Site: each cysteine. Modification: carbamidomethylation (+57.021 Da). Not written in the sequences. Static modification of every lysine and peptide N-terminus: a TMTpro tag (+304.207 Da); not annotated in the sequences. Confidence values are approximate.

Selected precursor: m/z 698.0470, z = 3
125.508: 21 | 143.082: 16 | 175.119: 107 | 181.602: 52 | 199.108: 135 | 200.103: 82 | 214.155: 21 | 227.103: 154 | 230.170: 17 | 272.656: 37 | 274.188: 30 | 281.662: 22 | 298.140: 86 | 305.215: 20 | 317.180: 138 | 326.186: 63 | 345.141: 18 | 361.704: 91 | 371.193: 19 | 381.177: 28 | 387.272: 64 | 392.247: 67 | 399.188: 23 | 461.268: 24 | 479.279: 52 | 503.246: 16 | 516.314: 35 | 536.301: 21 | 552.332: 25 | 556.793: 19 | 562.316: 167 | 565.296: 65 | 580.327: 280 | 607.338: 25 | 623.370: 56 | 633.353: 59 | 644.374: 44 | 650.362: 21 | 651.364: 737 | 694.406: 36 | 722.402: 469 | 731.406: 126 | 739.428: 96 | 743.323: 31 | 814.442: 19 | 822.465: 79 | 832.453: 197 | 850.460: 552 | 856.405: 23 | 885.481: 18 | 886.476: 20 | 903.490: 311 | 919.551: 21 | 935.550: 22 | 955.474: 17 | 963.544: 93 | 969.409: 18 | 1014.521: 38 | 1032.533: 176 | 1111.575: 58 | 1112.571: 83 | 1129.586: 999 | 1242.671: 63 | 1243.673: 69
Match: SSTAAQLPEATSQELVR
Match probability: 0.99
Elemental formula: C82[13C]7H151N23[15N]2O32
Precursor mass error: +2.8 ppm
Matched intensity: 86%
Termini: one end was not made by the enzyme
Order taken from the database: none
Peak identities: 1129.586 y10; 651.364 b4; 850.460 b6; 722.402 b5; 903.490 y8; 580.327 b3; 832.453 y7; 1032.533 y9; 562.316 b3-18; 227.103 int(PE); 199.108 int(PE-28); 731.406 y6; 175.119 y1; 963.544 b7; 298.140 int(PEA); 200.103 int(AQ); 822.465 a6; 1243.673 y11 13C; 392.247 b1; 565.296 y10^2; 387.272 y3; 1242.671 y11; 633.353 b4-18; 1111.575 y10-18; 623.370 a4; 479.279 b2; 644.374 y5; 1014.521 y9-18; 694.406 a5; 516.314 y4; 274.188 y2; 552.332 a3; 461.268 b2-18; 399.188 int(PEAT); 935.550 a7; 305.215 cleaved tag; 814.442 y7-18; 371.193 int(QEL); 885.481 y8-18; 345.141 int(SQE); 143.082 int(AA)

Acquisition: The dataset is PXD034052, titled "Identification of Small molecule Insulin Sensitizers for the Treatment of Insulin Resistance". The biological source of the sample is Mus musculus. Experimental condition: multiplex: pooled TMTpro-16plex channels of mixed experimental conditions. The digestion used trypsin. Recorded with HCD fragmentation (instrument: Orbitrap Eclipse).